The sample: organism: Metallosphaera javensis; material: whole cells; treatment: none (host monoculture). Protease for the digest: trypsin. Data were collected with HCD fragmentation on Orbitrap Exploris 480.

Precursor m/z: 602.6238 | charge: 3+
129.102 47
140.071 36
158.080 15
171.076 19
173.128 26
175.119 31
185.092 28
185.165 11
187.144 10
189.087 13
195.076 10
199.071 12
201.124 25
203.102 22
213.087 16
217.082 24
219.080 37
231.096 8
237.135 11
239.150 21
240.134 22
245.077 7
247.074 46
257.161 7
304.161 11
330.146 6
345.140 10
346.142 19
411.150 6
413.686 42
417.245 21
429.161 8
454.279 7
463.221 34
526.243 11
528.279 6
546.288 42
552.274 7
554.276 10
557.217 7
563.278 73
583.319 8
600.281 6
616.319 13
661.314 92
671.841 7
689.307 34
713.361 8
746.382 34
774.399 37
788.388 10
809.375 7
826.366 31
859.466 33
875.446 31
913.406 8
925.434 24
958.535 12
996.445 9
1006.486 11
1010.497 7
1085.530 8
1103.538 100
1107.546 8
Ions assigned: -
Match: unknown